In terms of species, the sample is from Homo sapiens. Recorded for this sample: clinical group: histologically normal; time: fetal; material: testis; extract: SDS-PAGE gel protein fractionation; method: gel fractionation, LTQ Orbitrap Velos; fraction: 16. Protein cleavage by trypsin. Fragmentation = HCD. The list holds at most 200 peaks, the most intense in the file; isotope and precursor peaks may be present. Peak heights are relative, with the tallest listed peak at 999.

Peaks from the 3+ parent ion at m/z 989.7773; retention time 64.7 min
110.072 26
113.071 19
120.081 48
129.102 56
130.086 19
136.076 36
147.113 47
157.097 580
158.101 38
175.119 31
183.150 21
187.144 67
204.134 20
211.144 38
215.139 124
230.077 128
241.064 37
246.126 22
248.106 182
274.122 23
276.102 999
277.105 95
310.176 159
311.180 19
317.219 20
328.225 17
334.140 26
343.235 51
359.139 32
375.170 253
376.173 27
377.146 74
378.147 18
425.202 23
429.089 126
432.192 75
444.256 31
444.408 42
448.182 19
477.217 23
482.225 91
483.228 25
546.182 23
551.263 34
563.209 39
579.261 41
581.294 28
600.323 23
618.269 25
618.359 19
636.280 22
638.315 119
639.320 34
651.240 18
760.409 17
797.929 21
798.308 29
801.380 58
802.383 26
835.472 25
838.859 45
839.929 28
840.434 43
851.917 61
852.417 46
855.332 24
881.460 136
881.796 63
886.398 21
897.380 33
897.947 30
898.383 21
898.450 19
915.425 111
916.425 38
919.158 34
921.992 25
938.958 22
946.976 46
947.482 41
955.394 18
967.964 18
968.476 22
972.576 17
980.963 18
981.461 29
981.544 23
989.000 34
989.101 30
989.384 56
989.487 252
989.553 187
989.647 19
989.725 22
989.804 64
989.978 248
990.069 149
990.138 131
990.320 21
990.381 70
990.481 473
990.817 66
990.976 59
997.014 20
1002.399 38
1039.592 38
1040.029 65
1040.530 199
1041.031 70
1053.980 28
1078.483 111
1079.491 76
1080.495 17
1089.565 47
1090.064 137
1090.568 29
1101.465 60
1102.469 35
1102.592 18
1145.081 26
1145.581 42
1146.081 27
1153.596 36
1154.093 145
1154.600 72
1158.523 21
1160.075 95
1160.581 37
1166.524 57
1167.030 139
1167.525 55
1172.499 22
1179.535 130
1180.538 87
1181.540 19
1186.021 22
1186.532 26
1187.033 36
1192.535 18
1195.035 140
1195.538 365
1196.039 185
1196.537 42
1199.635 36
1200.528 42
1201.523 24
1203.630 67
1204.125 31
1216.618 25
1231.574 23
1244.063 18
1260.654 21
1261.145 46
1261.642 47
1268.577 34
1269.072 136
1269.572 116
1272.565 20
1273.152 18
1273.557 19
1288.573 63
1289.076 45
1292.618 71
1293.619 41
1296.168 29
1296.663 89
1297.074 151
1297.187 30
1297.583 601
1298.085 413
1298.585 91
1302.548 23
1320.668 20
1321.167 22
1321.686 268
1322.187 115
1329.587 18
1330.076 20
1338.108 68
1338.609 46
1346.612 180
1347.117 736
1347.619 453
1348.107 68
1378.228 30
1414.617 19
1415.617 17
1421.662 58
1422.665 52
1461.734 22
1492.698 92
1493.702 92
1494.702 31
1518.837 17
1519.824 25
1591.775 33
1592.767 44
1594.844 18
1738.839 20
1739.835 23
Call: [Carbamyl]-TMVGFGPEDDHFVAELTYNYGVGDYK
Posterior probability: 99%
Calculated monoisotopic mass: 2966.3069 Da
Precursor mass error: +1.1 ppm
Matched intensity: 36%
Backbone bonds with an ion: 20 of 25
Peak assignments: [(110.07, "imm H"), (120.08, "imm F"), (129.10, "y1-H2O"), (130.09, "y1-NH3"), (136.08, "imm Y"), (147.11, "y1"), (248.11, "a2"), (276.10, "b2"), (277.11, "b2 M+1"), (310.18, "y2"), (311.18, "y2 M+1"), (375.17, "b3"), (376.17, "b3 M+1"), (425.20, "y3"), (432.19, "b4"), (482.23, "y4"), (483.23, "y4 M+1"), (551.26, "a5"), (579.26, "b5"), (581.29, "y5"), (618.27, "b6-H2O"), (636.28, "b6"), (638.32, "y6"), (639.32, "y6 M+1"), (801.38, "y7"), (802.38, "y7 M+1"), (915.43, "y8"), (916.43, "y8 M+1"), (1078.48, "y9"), (1079.49, "y9 M+1"), (1080.50, "y9 M+2"), (1166.52, "y20 2+"), (1167.03, "y20 2+ M+1"), (1167.53, "y20 2+ M+2"), (1179.54, "y10"), (1180.54, "y10 M+1"), (1181.54, "y10 M+2"), (1186.02, "y21-H2O 2+"), (1186.53, "y21-H2O 2+ M+1"), (1187.03, "y21-H2O 2+ M+2"), (1195.04, "y21 2+"), (1195.54, "y21 2+ M+1"), (1196.04, "y21 2+ M+2"), (1196.54, "y21 2+ M+3"), (1268.58, "y22 2+"), (1288.57, "y23-NH3 2+"), (1289.08, "y23-NH3 2+ M+1"), (1292.62, "y11"), (1293.62, "y11 M+1"), (1297.07, "y23 2+"), (1329.59, "b24 2+"), (1338.11, "y24-NH3 2+"), (1338.61, "y24-NH3 2+ M+1"), (1346.61, "y24 2+"), (1421.66, "y12"), (1422.67, "y12 M+1"), (1492.70, "y13"), (1493.70, "y13 M+1"), (1494.70, "y13 M+2"), (1591.78, "y14"), (1592.77, "y14 M+1"), (1738.84, "y15"), (1739.84, "y15 M+1")]